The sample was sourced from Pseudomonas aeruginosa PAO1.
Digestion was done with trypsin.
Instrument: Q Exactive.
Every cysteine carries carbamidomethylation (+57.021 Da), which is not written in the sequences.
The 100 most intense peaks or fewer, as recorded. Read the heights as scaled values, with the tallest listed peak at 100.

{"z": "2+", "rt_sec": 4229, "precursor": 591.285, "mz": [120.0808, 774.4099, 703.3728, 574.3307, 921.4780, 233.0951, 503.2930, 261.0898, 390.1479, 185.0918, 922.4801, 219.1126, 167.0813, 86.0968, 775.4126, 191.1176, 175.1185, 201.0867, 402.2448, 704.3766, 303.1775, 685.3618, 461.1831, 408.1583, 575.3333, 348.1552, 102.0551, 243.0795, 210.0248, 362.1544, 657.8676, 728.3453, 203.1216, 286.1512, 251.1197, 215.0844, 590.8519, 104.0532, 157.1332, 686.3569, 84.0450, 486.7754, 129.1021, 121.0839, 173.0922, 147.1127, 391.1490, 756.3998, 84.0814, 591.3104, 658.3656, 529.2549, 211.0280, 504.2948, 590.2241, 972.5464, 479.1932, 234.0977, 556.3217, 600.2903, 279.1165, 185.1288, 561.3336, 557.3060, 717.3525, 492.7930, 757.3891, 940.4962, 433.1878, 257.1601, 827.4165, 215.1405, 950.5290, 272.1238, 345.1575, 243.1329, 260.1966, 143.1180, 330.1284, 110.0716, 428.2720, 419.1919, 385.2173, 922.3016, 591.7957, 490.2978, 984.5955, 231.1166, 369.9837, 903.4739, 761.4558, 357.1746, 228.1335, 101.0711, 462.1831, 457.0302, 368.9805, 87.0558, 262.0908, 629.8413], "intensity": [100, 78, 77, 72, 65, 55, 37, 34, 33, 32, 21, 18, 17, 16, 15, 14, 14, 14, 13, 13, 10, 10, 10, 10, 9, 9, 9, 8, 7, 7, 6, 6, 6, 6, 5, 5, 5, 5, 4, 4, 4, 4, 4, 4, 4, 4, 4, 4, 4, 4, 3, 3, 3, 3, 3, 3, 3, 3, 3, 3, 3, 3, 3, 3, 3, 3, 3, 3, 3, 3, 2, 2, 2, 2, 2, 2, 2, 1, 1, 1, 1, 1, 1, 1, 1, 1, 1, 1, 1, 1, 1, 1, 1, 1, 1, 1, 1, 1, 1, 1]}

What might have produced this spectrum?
{"EMFAEATVQR": "confident, 99%"}

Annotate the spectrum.
imm(E-H2O) at 84.05, imm(Q) at 101.07, a1 at 102.06, imm(M) at 104.05, imm(F) at 120.08, imm(F) isotope at 121.08, AT internal at 173.09, y1 at 175.12, FA-CO internal at 191.12, AE internal at 201.09, FA internal at 219.11, VQ internal at 228.13, a2 at 233.10, a2 isotope at 234.10, b2-H2O at 243.08, MF-CO internal at 251.12, b2 at 261.09, b2 isotope at 262.09, AEA internal at 272.12, MF internal at 279.12, y2-NH3 at 286.15, y2 at 303.18, FAE internal at 348.16, y3-NH3 at 385.22, b3-H2O at 390.15, b3-H2O isotope at 391.15, y3 at 402.24, b3 at 408.16, FAEA internal at 419.19, b4-H2O at 461.18, b4-H2O isotope at 462.18, b4 at 479.19, y4 at 503.29, y4 isotope at 504.29, y5-H2O at 556.32, y5-NH3 at 557.31, y5 at 574.33, y5 isotope at 575.33, y6-H2O at 685.36, y6 at 703.37, y6 isotope at 704.38, y7-H2O at 756.40, y7-NH3 at 757.39, y7 at 774.41, y7 isotope at 775.41, y8-H2O at 903.47, y8 at 921.48, y8 isotope at 922.48

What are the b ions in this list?
b2, b3 and b4.

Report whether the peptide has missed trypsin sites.
Missed sites: 0.